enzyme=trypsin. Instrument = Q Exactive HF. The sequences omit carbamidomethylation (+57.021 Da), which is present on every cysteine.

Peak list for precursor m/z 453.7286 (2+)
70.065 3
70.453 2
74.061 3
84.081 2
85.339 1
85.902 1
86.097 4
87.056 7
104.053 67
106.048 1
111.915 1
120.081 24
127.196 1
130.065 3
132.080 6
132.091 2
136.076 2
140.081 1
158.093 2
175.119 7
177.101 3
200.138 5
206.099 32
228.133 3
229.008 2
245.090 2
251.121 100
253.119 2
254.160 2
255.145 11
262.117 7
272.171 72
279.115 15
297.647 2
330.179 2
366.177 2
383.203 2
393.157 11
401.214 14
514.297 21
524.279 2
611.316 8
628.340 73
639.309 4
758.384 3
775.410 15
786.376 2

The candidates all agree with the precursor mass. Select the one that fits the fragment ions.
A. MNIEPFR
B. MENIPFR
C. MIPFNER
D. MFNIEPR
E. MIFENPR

Answer: D (MFNIEPR).

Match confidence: 99%
Peak assignments:
  251.12 a2
  628.34 y5
  272.17 y2
  104.05 Imm-M
  120.08 Imm-F
  514.30 y4
  775.41 y6
  279.12 b2
  401.21 y3
  393.16 b3
  255.15 y2-NH3
  611.32 y5-NH3
  175.12 y1
  87.06 Imm-N
  262.12 int. FN
  200.14 int. NI-CO
  86.10 Imm-L/I
  758.38 y6-NH3
  70.07 Imm-P
  228.13 int. NI
  383.20 y3-H2O
  254.16 y2-H2O
  158.09 y1-NH3